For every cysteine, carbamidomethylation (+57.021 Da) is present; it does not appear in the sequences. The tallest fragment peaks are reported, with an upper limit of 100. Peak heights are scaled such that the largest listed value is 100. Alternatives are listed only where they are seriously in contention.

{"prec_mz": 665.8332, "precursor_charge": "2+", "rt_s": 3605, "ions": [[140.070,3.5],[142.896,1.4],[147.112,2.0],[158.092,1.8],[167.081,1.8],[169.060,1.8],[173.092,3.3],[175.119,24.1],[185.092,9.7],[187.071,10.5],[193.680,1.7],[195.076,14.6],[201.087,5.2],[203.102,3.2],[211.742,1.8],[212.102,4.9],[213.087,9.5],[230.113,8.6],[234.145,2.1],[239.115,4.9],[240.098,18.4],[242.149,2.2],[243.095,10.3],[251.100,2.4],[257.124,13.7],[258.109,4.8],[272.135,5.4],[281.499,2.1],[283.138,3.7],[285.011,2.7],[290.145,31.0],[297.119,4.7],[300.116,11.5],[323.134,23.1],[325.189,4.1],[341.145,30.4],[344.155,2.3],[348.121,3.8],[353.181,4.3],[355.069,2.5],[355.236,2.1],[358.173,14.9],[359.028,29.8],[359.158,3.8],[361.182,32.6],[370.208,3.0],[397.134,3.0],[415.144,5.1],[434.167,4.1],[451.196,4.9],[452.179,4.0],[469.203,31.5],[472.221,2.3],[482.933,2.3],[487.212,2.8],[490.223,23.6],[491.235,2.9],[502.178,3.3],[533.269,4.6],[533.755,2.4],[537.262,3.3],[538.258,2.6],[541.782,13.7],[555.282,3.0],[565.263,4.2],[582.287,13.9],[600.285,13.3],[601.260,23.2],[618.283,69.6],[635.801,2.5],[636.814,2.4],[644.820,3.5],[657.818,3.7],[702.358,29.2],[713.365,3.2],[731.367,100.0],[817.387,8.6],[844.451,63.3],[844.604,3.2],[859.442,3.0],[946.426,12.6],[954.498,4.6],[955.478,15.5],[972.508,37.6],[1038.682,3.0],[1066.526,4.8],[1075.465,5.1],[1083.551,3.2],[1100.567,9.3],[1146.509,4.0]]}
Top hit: ETQQLIQEADR, probability 99%
Molecular formula: C54H91N17O22
Monoisotopic mass: 1329.6525 Da
Mass error: -0.5 ppm
Explained intensity: 64%
Cleavages seen: 9 of 10
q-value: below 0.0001
Peaks accounted for: {"y6": 731.367, "y5": 618.283, "y7": 844.451, "y8": 972.508, "y3": 361.182, "b4-18": 469.203, "y2": 290.145, "b3-18": 341.145, "y1": 175.119, "y4": 490.223, "y5-17": 601.260, "y8-17": 955.478, "int. TQQ": 358.173, "b5-18": 582.287, "int. QQ": 257.124, "y9-18^2": 541.782, "b2-18": 213.087, "y9": 1100.567, "int. TQ": 230.113, "y2-18": 272.135, "int. EA": 201.087, "int. TQ-18": 212.102, "y8-18": 954.498, "b3": 359.158, "int. EA-28": 173.092, "a2": 203.102, "y9-17": 1083.551, "int. QQL": 370.208, "b4": 487.212, "y3-17": 344.155, "int. QL": 242.149, "int. QLI": 355.236, "y1-17": 158.092}
Probably co-isolated: GEAEEDPNAWSK, 2+, precursor 666.79. Ions: y1 147.112, b2 187.071, y2 234.145, b3 258.109, y6 702.358, y7 817.387, y8 946.426, y9 1075.465, y10 1146.509

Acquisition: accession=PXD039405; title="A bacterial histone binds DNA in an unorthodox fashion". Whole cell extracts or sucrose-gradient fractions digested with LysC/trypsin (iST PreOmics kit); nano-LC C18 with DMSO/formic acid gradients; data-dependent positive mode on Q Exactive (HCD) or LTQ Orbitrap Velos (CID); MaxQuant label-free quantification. The sample: organism: Bdellovibrio bacteriovorus; material: cells; extract: whole cell extract; method: Q Exactive, HCD, 120 min gradient. Protease: trypsin. For these spectra the fragmentation method was HCD.